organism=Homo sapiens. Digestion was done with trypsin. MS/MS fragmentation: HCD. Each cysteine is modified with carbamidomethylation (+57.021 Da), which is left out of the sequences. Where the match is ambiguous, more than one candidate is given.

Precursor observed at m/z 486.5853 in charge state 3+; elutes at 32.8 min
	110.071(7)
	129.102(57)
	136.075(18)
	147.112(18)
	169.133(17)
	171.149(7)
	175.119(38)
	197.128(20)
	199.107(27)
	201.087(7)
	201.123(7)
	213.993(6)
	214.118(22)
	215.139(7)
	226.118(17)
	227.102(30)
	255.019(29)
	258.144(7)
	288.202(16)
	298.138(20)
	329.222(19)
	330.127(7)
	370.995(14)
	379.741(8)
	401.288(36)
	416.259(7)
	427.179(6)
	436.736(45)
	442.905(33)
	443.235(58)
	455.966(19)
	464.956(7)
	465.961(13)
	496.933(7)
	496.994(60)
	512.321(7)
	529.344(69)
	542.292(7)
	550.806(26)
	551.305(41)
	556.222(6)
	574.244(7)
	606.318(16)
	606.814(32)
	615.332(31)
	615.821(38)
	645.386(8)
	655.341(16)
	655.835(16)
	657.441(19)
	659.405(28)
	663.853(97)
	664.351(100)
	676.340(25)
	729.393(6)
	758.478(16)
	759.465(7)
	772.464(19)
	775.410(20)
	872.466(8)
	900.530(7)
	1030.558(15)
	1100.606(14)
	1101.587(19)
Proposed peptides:
- MPEAEENKQIIR	high
Mods: none; Calculated mass: 1456.7344 Da; Explained intensity: 43%; Bond coverage: 9 of 11; Protein's organism: Homo sapiens; Observed mass: 1456.734 Da
Fragment assignments: y1 at 175.119, y2 at 288.202, int(PEA) at 298.138, y5++ at 329.222, int(EAE) at 330.127, y3 at 401.288, int(PEAE) at 427.179, y11+++ at 442.905, y4-NH3 at 512.321, y4 at 529.344, y9-NH3++ at 542.292, y9++ at 550.806, int(PEAEE) at 556.222, y10-H2O++ at 606.318, y10-NH3++ at 606.814, y10++ at 615.332, y11-NH3++ at 655.341, y5 at 657.441, y11++ at 663.853, y11++ iso1 at 664.351, y7 at 900.530, y9 at 1100.606